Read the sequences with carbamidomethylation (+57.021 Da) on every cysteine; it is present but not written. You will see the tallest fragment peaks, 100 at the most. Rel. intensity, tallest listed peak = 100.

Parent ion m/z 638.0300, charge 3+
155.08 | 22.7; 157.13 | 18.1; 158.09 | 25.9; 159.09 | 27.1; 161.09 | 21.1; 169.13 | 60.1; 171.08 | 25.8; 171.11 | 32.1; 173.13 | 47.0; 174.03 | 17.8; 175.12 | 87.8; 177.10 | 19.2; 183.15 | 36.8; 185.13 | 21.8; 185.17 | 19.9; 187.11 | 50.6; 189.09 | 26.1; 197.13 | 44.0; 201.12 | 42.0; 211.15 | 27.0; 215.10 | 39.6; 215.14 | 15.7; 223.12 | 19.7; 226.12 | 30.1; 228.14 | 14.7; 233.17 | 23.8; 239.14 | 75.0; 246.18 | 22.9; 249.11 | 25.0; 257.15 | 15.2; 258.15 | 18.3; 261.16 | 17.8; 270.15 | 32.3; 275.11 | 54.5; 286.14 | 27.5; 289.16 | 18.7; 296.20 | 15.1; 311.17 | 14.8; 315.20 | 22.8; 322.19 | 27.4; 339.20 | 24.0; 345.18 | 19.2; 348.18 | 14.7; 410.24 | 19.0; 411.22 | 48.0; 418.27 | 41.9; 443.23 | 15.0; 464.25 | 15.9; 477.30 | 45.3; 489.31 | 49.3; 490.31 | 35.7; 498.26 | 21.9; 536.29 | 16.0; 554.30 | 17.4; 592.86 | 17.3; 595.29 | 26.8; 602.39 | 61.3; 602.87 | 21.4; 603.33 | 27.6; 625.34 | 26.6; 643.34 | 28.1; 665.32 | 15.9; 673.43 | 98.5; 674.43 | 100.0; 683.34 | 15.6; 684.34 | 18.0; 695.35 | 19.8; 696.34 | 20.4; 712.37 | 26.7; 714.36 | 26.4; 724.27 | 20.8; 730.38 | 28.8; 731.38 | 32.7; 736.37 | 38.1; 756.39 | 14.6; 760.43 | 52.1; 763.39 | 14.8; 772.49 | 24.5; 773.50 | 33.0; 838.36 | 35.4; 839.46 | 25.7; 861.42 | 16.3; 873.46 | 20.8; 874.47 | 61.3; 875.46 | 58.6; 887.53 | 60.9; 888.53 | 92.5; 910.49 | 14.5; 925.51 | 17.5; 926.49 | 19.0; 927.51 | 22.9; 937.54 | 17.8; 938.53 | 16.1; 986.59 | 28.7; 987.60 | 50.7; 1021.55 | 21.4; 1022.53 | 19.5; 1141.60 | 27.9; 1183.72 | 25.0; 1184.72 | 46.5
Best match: STVGLNASPVVDVALATAVK [0.99]
Mods: none
Elemental formula: C84H146N22O28
Error: +0.2 ppm
Bonds covered: 12 of 19
From protein: Uncharacterized protein (CHLRE_01g013700v5, A8HPF4)
Precursor neutral mass: 1911.068 Da
Order not fixed by the main ion series: S1-T2, V3-G4, L5-A7, P9-V10, T17-A18, V19-K20
Peak annotations: 161.09 (a2), 171.08 (b2-H2O), 189.09 (b2), 201.12 (y4-NH3++), 246.18 (y2), 258.15 (TVG internal), 270.15 (b3-H2O), 286.14 (DVA internal), 296.20 (PVV internal), 345.18 (b4), 418.27 (y4), 489.31 (y5), 554.30 (b6-H2O), 602.39 (y6), 625.34 (b7-H2O), 643.34 (b7), 673.43 (y7), 712.37 (b8-H2O), 730.38 (b8), 772.49 (y8), 887.53 (y9), 926.49 (b10), 986.59 (y10)

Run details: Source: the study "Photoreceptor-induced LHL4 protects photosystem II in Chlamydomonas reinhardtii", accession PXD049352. The material is from Chlamydomonas reinhardtii. The peptides come from proteins digested with trypsin. The experiment used Orbitrap Exploris 480 as its mass spectrometer.